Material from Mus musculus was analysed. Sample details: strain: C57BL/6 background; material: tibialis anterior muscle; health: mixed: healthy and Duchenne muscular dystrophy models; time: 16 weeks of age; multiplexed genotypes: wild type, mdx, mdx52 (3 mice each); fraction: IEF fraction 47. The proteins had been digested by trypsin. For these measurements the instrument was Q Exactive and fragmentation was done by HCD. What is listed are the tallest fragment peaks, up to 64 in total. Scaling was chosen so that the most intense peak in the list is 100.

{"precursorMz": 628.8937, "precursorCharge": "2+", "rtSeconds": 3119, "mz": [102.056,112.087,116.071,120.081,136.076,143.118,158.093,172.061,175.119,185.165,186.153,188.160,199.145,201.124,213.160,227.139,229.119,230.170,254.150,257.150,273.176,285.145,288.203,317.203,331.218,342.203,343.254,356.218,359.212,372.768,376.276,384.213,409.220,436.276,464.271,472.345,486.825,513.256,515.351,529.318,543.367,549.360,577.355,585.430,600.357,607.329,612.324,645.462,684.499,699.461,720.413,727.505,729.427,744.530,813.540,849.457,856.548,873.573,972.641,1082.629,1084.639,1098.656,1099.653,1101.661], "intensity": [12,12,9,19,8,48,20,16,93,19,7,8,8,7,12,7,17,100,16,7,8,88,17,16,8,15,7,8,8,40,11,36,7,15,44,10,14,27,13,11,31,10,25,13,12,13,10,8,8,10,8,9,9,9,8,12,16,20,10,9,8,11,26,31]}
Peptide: (ac)-ELVEVLK(tmt)R, confident, 99%
Mods: acetylation on the N-terminus and a TMT 6/10/11-plex tag on K7
Mass error: +2.0 ppm
Cleavages seen: 6 of 7
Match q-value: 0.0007
Protein's organism: Mus musculus
Observed mass: 1255.773 Da
Order taken from the database: L6-K7
Assignments: {"102.056": "imm E", "112.087": "imm R-NH3", "158.093": "y1-NH3", "172.061": "b1", "175.119": "y1", "185.165": "int LV-CO", "201.124": "int VE-CO", "213.160": "int LV", "229.119": "int VE", "230.170": "whole tag", "257.150": "a2", "285.145": "b2", "342.203": "int LVE", "356.218": "a3", "372.768": "y4++", "384.213": "b3", "486.825": "y6++", "513.256": "b4", "515.351": "y2-NH3", "543.367": "y7++", "612.324": "b5", "645.462": "y3", "699.461": "int EVLK(tmt)", "727.505": "y4-NH3", "744.530": "y4", "856.548": "y5-NH3", "873.573": "y5", "972.641": "y6"}